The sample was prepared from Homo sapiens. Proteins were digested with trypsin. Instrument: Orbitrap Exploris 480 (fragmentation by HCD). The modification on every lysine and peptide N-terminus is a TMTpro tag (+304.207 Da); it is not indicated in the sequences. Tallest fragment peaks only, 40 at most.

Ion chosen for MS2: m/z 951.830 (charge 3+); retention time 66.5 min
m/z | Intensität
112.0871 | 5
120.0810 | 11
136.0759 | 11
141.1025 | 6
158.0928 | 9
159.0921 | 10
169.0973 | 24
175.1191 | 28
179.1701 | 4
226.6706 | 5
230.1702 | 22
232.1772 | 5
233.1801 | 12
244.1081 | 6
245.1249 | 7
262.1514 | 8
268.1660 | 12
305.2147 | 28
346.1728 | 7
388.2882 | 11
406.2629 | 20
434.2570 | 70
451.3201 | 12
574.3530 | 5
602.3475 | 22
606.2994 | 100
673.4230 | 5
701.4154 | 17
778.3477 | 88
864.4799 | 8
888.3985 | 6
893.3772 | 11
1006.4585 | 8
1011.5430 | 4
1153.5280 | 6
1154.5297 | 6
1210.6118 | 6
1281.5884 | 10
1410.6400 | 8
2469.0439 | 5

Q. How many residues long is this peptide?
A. The peptide is 19 residues long.

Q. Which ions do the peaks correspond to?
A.
mz,ion
175.1191,y1 +R
262.1514,y2 +S
606.2994,y5 +GWT
778.3477,y7 +GD
893.3772,y8 +D
1006.4585,y9 +L
1153.5280,y10 +F
1281.5884,y11 +Q
1410.6400,y12 +E
1210.6118,y18(2+)
434.2570,b1 +E
602.3475,b3 +PA
701.4154,b4 +V
864.4799,b5 +Y
1011.5430,b6 +F
158.0928,y1-17
245.1249,y2-17
346.1728,y3-17
406.2629,a1
574.3530,a3
673.4230,a4
141.1025,PA-28 internal
169.0973,PA internal
244.1081,GW internal
268.1660,PAV internal
112.0871,imm(R-17)
120.0810,imm(F)
136.0759,imm(Y)
159.0921,imm(W)
305.2147,whole tag
1154.5297,y10+i

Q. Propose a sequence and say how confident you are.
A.
* EPAVYFKEQFLDGDGWTSR, confident, 99%

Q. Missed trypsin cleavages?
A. Yes, 1; the enzyme did not cut after K7.

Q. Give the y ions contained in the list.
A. y1, y2, y5, y7, y8, y9, y10, y11, y12 and y18.

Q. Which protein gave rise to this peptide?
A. Calreticulin (CALR, P27797), residues 18 to 36.